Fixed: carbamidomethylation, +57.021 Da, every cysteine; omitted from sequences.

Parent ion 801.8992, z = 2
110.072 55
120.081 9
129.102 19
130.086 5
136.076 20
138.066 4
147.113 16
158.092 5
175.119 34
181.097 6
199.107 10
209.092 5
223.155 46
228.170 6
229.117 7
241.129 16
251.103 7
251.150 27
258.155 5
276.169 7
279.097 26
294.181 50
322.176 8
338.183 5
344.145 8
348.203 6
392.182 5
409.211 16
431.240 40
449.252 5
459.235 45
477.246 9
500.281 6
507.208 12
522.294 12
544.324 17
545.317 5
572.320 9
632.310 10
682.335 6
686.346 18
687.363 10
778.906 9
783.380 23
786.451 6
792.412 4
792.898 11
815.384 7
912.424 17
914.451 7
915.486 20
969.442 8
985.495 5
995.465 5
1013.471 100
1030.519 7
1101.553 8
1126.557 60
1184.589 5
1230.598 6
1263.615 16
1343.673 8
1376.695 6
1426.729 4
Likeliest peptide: EPLHITETCLAYR
Estimated probability: 99%
Formula: C70H111N19O22S
Backbone bonds with an ion: 9 of 12
Organism: Homo sapiens
Observed mass: 1601.784 Da
Fragment annotation:
- 110.072: imm H
- 136.076: imm Y
- 158.092: y1-NH3
- 175.119: y1
- 199.107: a2
- 209.092: b2-H2O
- 223.155: int(LH-CO)
- 251.150: int(LH)
- 322.176: b3-H2O
- 338.183: y2
- 348.203: int(PLH)
- 449.252: a4
- 459.235: b4-H2O
- 477.246: b4
- 572.320: b5-H2O
- 632.310: y10^2
- 682.335: y5
- 783.380: y6
- 792.898: precursor-H2O^2
- 912.424: y7
- 995.465: y8-H2O
- 1013.471: y8
- 1126.557: y9
- 1263.615: y10
- 1376.695: y11

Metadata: The sample was prepared from Homo sapiens. Experimental condition: material: ejaculated spermatozoa. The enzyme used for digestion was trypsin. These are HCD spectra.